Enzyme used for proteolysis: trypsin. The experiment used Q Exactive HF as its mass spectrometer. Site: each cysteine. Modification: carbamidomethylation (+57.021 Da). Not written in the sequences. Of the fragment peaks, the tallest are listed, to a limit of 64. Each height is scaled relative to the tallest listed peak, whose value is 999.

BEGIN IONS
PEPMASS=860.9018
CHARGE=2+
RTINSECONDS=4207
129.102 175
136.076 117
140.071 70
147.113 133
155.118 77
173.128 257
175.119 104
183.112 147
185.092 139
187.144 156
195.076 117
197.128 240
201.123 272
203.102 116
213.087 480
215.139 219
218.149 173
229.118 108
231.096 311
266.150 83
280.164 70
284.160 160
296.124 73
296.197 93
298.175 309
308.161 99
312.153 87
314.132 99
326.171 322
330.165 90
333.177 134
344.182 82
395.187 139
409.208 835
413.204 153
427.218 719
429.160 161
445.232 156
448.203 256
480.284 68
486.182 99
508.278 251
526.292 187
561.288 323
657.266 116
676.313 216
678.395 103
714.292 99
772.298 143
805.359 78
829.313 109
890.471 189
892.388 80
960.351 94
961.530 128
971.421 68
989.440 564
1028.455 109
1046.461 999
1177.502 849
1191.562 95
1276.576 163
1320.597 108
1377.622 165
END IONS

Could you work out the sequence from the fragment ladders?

The precursor ion (m/z 860.9018, charge 2+) has a neutral mass of 1719.789 Da.

y ladder, starting at 19.018 for water plus a proton, read from the C-terminus:
y1 147.113: +128.095 = K
y2 218.149: +71.036 = A
y3 333.177: +115.028 = D
y4 448.203: +115.026 = D
y5 561.288: +113.085 = L/I
y6 676.313: +115.025 = D
y7 805.359: +129.046 = E
y8 892.388: +87.029 = S
y9 989.440: +97.052 = P
y10 1046.461: +57.021 = G
y11 1177.502: +131.041 = M
y12 1276.576: +99.074 = V
y13 1377.622: +101.046 = T
Going from the last y ion to the whole peptide (MH+): 343.17 = an unresolved gap

From a start of one proton (1.007), the b ions read from the N-terminal end:
b2 231.096: +230.089 = a gap that may be E + T (this step gives no order)
b3 344.182: +113.086 = L/I
b4 445.232: +101.050 = T

What the steps support is <gap 230.089>LTVMGPSEDLDDAK; they leave the rest open. Each L may be isoleucine.

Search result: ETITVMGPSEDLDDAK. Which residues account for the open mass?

ET accounts for the 230.089 gap (calc. 230.090).
The peptide's calculated mass is 1719.787 Da.

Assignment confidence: 99%
Interpreted peaks: 129.102 y1-H2O; 147.113 y1; 185.092 internal PS; 187.144 internal TI-CO; 197.128 internal TI-H2O; 201.123 y2-NH3; 203.102 a2; 213.087 b2-H2O; 215.139 internal TI; 218.149 y2; 229.118 internal DL; 231.096 b2; 296.124 internal PSE-H2O; 314.132 internal PSE; 326.171 b3-H2O; 333.177 y3; 344.182 b3; 427.218 b4-H2O; 429.160 internal PSED; 445.232 b4; 448.203 y4; 526.292 b5-H2O; 561.288 y5; 676.313 y6; 805.359 y7; 892.388 y8; 971.421 y9-H2O; 989.440 y9; 1028.455 y10-H2O; 1046.461 y10; 1177.502 y11; 1276.576 y12; 1377.622 y13
Further peaks fit a co-eluting peptide: VTTVEDDAPDYVLQR (2+), giving 175.119 y1; 678.395 y5; 890.471 y7; 1191.562 y10; 1320.597 y11